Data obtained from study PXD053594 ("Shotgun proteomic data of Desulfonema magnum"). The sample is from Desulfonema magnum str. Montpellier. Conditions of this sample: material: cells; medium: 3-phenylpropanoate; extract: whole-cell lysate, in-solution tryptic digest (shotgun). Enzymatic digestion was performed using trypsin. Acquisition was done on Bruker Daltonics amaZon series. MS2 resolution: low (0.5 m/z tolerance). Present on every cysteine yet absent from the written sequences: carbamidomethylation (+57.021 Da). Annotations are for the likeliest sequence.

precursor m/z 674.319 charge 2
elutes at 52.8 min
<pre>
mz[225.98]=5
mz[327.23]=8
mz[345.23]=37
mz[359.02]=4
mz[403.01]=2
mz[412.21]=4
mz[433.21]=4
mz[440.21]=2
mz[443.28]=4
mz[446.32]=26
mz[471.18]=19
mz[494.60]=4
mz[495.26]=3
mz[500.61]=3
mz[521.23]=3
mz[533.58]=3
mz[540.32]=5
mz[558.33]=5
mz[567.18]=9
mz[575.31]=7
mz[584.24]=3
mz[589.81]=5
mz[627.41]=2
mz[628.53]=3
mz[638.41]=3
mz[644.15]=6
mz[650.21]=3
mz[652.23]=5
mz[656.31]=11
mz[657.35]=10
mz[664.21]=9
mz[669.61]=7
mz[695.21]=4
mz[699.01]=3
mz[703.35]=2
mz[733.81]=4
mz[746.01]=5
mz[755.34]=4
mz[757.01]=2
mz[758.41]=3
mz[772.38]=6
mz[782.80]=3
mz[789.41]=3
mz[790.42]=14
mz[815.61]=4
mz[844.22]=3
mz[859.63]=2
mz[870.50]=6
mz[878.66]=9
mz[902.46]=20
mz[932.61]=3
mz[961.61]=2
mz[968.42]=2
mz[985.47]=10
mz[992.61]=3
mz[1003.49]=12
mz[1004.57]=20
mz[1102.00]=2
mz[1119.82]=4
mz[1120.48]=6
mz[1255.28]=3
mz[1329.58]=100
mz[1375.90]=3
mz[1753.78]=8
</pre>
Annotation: [(345.23, "y3 +PKT"), (446.32, "y4 +T"), (575.31, "y5 +E"), (703.35, "y6 +Q"), (790.42, "y7 +S"), (471.18, "b4"), (902.46, "b8"), (1003.49, "b9 +T"), (327.23, "y3-H2O"), (772.38, "y7-H2O"), (540.32, "b5-H2O"), (627.41, "b6-H2O"), (755.34, "b7-H2O"), (985.47, "b9-H2O"), (443.28, "a4")]
Sequences that fit: {"LDELSSQETPKT": 0.99}
Modifications: none
Molecular formula: C56H94N14O24
Calculated monoisotopic mass: 1346.6565 Da
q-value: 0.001
Taxon: Desulfonema magnum